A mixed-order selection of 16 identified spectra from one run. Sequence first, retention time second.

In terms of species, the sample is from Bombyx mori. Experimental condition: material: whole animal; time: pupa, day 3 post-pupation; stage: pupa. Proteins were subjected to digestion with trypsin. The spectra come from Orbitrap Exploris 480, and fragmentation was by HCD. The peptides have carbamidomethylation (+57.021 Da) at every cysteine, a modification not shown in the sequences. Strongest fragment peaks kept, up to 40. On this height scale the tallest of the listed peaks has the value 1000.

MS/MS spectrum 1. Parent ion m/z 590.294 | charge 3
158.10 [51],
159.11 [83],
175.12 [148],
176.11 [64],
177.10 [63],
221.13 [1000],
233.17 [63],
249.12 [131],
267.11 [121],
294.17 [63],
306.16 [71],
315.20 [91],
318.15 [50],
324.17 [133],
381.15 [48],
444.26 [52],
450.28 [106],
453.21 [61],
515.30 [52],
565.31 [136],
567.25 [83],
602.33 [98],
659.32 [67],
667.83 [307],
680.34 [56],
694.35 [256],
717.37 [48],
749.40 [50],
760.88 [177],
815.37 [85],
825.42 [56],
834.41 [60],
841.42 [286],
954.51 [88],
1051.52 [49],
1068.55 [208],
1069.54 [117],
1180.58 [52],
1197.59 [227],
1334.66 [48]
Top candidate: TFSVHENLFEDRFK
Chance of being right: 0.99
Also possible: n/a
Fragment matches:
  221.13 a2
  667.83 y10++
  841.42 y6
  694.35 y5
  1197.59 y9
  1068.55 y8
  760.88 y12++
  565.31 y4
  324.17 int(SVH)
  249.12 b2
  267.11 int(HE)
  450.28 y3
  954.51 y7
  815.37 b7
  306.16 int(SVH-H2O)
  659.32 y10-NH3++
  453.21 int(SVHE)
  834.41 y13++
  825.42 y13-H2O++
  1180.58 y9-NH3
  318.15 b3-H2O
  1051.52 y8-NH3
  1334.66 y10
  717.37 y11++
  381.15 int(HEN)
RT: 74.8 min

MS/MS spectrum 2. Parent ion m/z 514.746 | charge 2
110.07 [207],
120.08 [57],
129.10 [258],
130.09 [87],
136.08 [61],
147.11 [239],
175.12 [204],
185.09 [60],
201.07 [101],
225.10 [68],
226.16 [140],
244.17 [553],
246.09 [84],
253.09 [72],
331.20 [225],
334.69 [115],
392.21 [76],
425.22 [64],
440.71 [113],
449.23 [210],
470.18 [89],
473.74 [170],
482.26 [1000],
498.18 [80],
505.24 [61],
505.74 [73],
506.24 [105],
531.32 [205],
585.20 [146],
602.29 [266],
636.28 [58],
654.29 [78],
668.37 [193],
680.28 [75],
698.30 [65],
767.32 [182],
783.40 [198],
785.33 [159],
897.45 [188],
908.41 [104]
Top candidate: MNDHSISPK
Chance of being right: 0.99
Also possible: n/a
Fragment matches:
  244.17 y2
  129.10 y1-H2O
  147.11 y1
  331.20 y3
  449.23 y8++
  110.07 immonium H
  531.32 y5
  783.40 y7
  668.37 y6
  897.45 y8
  767.32 b7-H2O
  785.33 b7
  226.16 y2-H2O
  334.69 y6++
  440.71 y8-NH3++
  506.24 p-NH3++
  470.18 a4
  130.09 y1-NH3
  246.09 b2
  498.18 b4
  392.21 y7++
  680.28 b6-H2O
  505.74 p-H2O++
  253.09 int(DH)
  225.10 int(HS)
  698.30 b6
  425.22 int(HSIS)
  185.09 int(SP)
RT: 24.3 min

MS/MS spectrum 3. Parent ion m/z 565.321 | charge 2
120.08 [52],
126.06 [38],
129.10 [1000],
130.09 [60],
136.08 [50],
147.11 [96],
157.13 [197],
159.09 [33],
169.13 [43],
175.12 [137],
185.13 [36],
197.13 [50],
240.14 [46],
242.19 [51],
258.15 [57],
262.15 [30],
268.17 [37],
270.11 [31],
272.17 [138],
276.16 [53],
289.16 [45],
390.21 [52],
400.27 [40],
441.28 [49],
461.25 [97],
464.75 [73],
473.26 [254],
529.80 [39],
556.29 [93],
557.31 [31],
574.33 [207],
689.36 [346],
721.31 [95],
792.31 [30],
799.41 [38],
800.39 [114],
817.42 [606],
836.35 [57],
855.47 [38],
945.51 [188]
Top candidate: ALKQDLAQSR
Chance of being right: 0.99
Also possible: n/a
Fragment matches:
  817.42 y7
  689.36 y6
  473.26 y8++
  574.33 y5
  157.13 a2
  945.51 y8
  175.12 y1
  800.39 y7-NH3
  461.25 y4
  464.75 y8-NH3++
  390.21 y3
  242.19 int(LK)
  441.28 b4
  529.80 y9++
  799.41 y7-H2O
  185.13 b2
  557.31 y5-NH3
  262.15 y2
RT: 29.0 min

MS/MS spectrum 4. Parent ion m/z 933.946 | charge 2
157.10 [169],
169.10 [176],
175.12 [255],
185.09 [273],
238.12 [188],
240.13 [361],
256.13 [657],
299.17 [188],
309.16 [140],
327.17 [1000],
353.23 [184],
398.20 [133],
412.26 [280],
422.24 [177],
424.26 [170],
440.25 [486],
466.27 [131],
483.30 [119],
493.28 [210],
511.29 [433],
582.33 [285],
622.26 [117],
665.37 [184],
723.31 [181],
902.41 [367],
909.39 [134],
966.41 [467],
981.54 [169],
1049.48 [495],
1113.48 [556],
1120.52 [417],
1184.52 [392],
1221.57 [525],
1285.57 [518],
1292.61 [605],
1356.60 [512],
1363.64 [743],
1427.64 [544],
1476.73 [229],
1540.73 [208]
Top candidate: SPAALAATAFGWTGNM[Oxidation]ER
Chance of being right: 0.99
Also possible: n/a
Fragment matches:
  327.17 b4
  1363.64 y13-CH4SO
  256.13 b3
  1292.61 y12-CH4SO
  1113.48 y9
  1427.64 y13
  1221.57 y11-CH4SO
  1285.57 y11
  1356.60 y12
  1049.48 y9-CH4SO
  440.25 b5
  966.41 y8
  511.29 b6
  1120.52 y10-CH4SO
  1184.52 y10
  902.41 y8-CH4SO
  240.13 int(PAA)
  582.33 b7
  412.26 a5
  185.09 b2
  175.12 y1
  1476.73 y14-CH4SO
  493.28 b6-H2O
  1540.73 y14
  238.12 b3-H2O
  299.17 a4
  665.37 b8-H2O
  723.31 y6
  422.24 b5-H2O
  169.10 int(PA)
  424.26 int(PAALA)
  157.10 a2
  309.16 b4-H2O
  909.39 y7
  483.30 a6
  622.26 y5
RT: 97.1 min

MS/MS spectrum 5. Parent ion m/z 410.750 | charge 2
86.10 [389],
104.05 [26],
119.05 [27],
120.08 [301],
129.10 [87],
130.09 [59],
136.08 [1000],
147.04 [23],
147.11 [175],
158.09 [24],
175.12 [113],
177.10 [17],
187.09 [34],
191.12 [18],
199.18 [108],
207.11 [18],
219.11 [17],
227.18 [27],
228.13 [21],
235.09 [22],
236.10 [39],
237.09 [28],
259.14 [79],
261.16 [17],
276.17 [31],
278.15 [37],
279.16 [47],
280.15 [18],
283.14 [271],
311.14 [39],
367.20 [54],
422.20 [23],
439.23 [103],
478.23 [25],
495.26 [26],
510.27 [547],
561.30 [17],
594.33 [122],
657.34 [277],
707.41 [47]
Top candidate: IIVQGYK
Chance of being right: 0.98
Also possible: n/a
Fragment matches:
  136.08 immonium Y
  86.10 immonium L/I
  147.11 y1
  594.33 y5
  199.18 a2
  129.10 y1-H2O
  130.09 y1-NH3
  367.20 y3
  707.41 y6
  227.18 b2
  495.26 y4
  478.23 y4-NH3
  228.13 int(VQ)
RT: 44.6 min

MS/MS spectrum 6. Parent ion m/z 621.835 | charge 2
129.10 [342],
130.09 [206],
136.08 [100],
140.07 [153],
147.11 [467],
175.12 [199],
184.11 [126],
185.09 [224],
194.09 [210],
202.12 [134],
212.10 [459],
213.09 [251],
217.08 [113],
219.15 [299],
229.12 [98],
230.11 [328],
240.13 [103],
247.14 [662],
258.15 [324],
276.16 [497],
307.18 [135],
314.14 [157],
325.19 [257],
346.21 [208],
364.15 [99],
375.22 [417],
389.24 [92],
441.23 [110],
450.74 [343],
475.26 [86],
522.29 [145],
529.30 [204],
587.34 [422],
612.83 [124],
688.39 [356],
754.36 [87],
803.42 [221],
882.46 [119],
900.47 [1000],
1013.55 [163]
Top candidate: QTLPDTPTLEK
Chance of being right: 0.99
Also possible: n/a
Fragment matches:
  900.47 y8
  276.16 y2
  147.11 y1
  212.10 b2-H2O
  587.34 y5
  688.39 y6
  450.74 y8++
  129.10 y1-H2O
  230.11 b2
  258.15 y2-H2O
  325.19 b3-H2O
  213.09 b2-NH3
  803.42 y7
  130.09 y1-NH3
  1013.55 y9
  314.14 int(PDT)
  202.12 a2
  612.83 p-H2O++
  882.46 y8-H2O
  217.08 int(DT)
  441.23 int(PTLE)
  389.24 y3
RT: 59.5 min

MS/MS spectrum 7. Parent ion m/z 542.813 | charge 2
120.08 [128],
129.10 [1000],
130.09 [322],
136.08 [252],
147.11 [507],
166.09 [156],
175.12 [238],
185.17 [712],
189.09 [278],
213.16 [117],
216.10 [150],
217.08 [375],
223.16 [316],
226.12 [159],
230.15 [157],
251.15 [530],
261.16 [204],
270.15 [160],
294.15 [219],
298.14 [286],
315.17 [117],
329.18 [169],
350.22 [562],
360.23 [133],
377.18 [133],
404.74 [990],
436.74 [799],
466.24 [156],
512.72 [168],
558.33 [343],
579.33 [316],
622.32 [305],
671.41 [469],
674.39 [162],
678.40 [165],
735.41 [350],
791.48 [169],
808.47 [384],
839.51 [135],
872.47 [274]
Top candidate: VIHLTNLM[Oxidation]K
Chance of being right: 0.99
Also possible: n/a
Fragment matches:
  129.10 y1-H2O
  404.74 y7-CH4SO++
  436.74 y7++
  185.17 a2
  350.22 b3
  147.11 y1
  671.41 y6-CH4SO
  808.47 y7-CH4SO
  735.41 y6
  558.33 y5-CH4SO
  130.09 y1-NH3
  622.32 y5
  872.47 y7
  294.15 y2
  329.18 int(LTN)
  791.48 b7
  678.40 b6
  230.15 y2-CH4SO
  466.24 int(HLTN)
  213.16 b2
RT: 50.5 min

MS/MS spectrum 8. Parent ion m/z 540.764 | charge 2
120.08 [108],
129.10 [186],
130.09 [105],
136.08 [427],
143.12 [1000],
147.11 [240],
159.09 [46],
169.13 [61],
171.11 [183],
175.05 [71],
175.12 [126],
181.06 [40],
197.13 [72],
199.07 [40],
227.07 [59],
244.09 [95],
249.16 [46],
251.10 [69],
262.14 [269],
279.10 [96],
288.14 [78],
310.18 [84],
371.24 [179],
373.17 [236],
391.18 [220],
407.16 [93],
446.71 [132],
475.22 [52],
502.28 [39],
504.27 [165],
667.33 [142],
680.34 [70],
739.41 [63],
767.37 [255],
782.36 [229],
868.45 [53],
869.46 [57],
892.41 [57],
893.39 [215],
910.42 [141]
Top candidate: GLQDYIEDK
Chance of being right: 0.99
Also possible: n/a
Fragment matches:
  143.12 a2
  136.08 immonium Y
  262.14 y2
  147.11 y1
  373.17 y3-H2O
  782.36 y6
  391.18 y3
  893.39 y7-NH3
  129.10 y1-H2O
  171.11 b2
  504.27 y4
  667.33 y5
  910.42 y7
  446.71 y7-H2O++
  130.09 y1-NH3
  279.10 int(DY)
  244.09 int(QD)
  407.16 int(QDY)
  251.10 int(DY-CO)
  892.41 y7-H2O
RT: 65.2 min

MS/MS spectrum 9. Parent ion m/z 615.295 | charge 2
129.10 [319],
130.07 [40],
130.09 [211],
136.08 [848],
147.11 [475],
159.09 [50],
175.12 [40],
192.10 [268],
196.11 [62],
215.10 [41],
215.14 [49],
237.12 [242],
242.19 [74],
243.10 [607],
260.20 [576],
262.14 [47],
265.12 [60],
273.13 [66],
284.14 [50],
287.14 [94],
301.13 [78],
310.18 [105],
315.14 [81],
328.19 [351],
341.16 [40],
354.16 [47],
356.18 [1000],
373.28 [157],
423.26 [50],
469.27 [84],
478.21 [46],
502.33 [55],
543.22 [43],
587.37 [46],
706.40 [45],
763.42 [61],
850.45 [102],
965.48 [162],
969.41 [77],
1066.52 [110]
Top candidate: YTDSGPWIYK
Chance of being right: 0.99
Also possible: n/a
Fragment matches:
  136.08 immonium Y
  147.11 y1
  129.10 y1-H2O
  237.12 a2
  130.09 y1-NH3
  965.48 y8
  1066.52 y9
  310.18 y2
  850.45 y7
  763.42 y6
  265.12 b2
  423.26 y3
  159.09 immonium W
  706.40 y5
  341.16 int(GPW)
RT: 68.3 min

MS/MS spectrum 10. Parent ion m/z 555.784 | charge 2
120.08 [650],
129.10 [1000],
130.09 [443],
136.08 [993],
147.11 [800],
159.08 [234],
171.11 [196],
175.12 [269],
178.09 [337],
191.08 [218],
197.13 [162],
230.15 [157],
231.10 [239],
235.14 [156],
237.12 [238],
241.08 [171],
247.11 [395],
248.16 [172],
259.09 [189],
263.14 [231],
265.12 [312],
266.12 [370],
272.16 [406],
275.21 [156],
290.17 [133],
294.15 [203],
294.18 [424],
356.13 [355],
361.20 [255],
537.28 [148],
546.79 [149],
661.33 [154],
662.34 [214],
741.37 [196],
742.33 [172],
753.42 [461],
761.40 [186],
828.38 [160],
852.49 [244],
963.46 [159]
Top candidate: EEVSDYLKK
Chance of being right: 0.90
Also possible: n/a
Fragment matches:
  129.10 y1-H2O
  136.08 immonium Y
  147.11 y1
  753.42 y6
  130.09 y1-NH3
  852.49 y7
  231.10 a2
  259.09 b2
  241.08 b2-H2O
  275.21 y2
  546.79 p-H2O++
RT: 45.7 min

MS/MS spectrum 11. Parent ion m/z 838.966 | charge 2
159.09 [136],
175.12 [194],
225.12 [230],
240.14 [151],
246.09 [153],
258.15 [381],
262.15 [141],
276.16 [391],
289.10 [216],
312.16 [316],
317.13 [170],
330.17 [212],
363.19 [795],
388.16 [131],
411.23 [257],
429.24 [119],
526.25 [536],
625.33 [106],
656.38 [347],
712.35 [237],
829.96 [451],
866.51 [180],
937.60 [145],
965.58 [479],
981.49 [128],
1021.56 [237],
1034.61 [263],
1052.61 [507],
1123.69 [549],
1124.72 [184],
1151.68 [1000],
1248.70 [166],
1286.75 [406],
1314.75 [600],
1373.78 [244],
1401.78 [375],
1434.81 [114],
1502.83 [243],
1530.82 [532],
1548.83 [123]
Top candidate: [Acetyl]-SLSVARPLVSVYSEK
Chance of being right: 0.99
Also possible: n/a
Fragment matches:
  1151.68 b11
  363.19 y3
  1314.75 b12
  1123.69 a11
  526.25 y4
  1530.82 b14
  1052.61 b10
  965.58 b9
  829.96 p-H2O++
  1286.75 a12
  276.16 y2
  258.15 y2-H2O
  1401.78 b13
  656.38 b6
  312.16 b3-H2O
  1034.61 b10-H2O
  411.23 b4-H2O
  1373.78 a13
  1502.83 a14
  1021.56 y9
  712.35 y6
  225.12 b2-H2O
  330.17 b3
  866.51 b8
  1248.70 y11
  429.24 b4
  1434.81 y13
  625.33 y5
RT: 94.8 min

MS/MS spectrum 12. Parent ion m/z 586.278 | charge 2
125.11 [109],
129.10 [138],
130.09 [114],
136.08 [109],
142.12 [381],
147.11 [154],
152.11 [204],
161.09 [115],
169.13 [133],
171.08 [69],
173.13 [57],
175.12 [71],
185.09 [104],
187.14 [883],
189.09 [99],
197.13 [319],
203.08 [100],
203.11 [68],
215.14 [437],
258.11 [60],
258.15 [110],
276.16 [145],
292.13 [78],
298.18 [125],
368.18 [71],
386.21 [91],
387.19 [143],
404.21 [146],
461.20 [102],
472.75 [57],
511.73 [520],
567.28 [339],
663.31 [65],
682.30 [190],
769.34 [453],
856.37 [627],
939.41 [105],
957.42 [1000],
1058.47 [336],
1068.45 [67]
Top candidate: LTTSSDYQEK
Chance of being right: 0.99
Also possible: n/a
Fragment matches:
  957.42 y8
  187.14 a2
  856.37 y7
  769.34 y6
  215.14 b2
  567.28 y4
  1058.47 y9
  197.13 b2-H2O
  682.30 y5
  147.11 y1
  404.21 y3
  276.16 y2
  387.19 y3-NH3
  129.10 y1-H2O
  298.18 b3-H2O
  161.09 int(TS-CO)
  130.09 y1-NH3
  258.15 y2-H2O
  136.08 immonium Y
  939.41 y8-H2O
  189.09 int(TS)
  386.21 y3-H2O
  292.13 int(YQ)
  171.08 int(TS-H2O)
  258.11 int(QE)
RT: 28.6 min

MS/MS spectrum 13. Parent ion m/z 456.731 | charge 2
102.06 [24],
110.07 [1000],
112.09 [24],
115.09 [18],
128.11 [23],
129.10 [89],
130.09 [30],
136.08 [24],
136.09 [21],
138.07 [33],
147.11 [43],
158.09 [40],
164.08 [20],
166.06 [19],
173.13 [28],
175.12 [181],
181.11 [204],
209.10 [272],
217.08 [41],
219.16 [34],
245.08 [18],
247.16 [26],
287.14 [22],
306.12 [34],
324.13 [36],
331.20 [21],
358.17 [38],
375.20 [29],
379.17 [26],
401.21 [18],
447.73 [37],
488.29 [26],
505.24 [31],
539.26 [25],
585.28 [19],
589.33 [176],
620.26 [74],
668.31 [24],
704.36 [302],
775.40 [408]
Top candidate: HADTIAER
Chance of being right: 0.99
Also possible: n/a
Fragment matches:
  110.07 immonium H
  775.40 y7
  704.36 y6
  209.10 b2
  181.11 a2
  175.12 y1
  589.33 y5
  217.08 int(DT)
  158.09 y1-NH3
  358.17 y3-NH3
  447.73 p-H2O++
  324.13 b3
  306.12 b3-H2O
  375.20 y3
  488.29 y4
  102.06 immonium E
  112.09 immonium R-NH3
  287.14 y2-NH3
  401.21 int(ADTI)
RT: 19.8 min

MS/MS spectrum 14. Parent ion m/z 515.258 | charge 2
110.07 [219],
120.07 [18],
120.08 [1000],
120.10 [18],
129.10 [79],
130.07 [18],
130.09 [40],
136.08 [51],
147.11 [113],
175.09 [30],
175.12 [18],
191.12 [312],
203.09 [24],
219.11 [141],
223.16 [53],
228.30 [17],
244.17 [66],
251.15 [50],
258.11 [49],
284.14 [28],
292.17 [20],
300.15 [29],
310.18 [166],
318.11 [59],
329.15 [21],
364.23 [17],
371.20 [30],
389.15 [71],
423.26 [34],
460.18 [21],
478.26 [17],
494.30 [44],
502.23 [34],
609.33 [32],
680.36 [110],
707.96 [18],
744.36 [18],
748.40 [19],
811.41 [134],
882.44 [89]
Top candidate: FAMADALYK
Chance of being right: 0.99
Also possible: n/a
Fragment matches:
  120.08 immonium F
  191.12 a2
  310.18 y2
  219.11 b2
  811.41 y7
  147.11 y1
  680.36 y6
  882.44 y8
  129.10 y1-H2O
  389.15 int(AMAD)
  318.11 int(MAD)
  136.08 immonium Y
  258.11 int(ADA)
  494.30 y4
  130.09 y1-NH3
  423.26 y3
  609.33 y5
  175.09 int(AM-CO)
  371.20 int(ADAL)
  300.15 int(DAL)
  203.09 int(AM)
  292.17 y2-H2O
RT: 76.4 min

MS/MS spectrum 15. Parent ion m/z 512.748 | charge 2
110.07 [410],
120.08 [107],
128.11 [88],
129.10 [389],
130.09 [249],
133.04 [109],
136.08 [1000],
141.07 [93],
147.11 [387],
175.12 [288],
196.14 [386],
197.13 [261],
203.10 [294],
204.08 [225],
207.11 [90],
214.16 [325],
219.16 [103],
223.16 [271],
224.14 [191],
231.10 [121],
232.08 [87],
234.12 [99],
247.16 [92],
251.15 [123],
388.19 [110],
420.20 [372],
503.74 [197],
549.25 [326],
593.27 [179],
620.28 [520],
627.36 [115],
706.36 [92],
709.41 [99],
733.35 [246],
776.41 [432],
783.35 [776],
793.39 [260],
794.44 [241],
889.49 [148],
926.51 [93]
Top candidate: QLYAEGGMR
Chance of being right: 0.99
Also possible: n/a
Fragment matches:
  136.08 immonium Y
  783.35 y7
  620.28 y6
  420.20 y4
  549.25 y5
  214.16 a2
  175.12 y1
  503.74 p-H2O++
  224.14 b2-H2O
  388.19 b3-NH3
RT: 41.9 min

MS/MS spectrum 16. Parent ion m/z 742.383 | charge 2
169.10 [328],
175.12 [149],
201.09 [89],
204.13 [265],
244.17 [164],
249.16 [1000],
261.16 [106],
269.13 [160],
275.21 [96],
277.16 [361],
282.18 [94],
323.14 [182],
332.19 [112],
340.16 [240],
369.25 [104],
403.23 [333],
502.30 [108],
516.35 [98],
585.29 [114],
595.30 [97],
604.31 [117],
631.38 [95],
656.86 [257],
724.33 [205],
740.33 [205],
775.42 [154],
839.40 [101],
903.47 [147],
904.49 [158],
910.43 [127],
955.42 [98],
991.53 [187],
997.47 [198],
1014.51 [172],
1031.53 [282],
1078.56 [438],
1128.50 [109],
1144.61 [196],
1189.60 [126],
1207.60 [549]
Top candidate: GNPAIQQCLVAQGK
Chance of being right: 0.90
Also possible: n/a
Fragment matches:
  403.23 y4
  1031.53 y9
  204.13 y2
  656.86 y12++
  340.16 b4
  1144.61 y10
  323.14 b4-NH3
  1014.51 y9-NH3
  269.13 b3
  775.42 y7
  903.47 y8
  332.19 y3
  502.30 y5
  282.18 int(PAI)
Probably mixed in: YLESSCLDQLKK [z=2] - y2 275.21, b2 277.16, y4 516.35, y5 631.38, y7 904.49, y8 991.53, y9 1078.56, y10 1207.60
RT: 55.4 min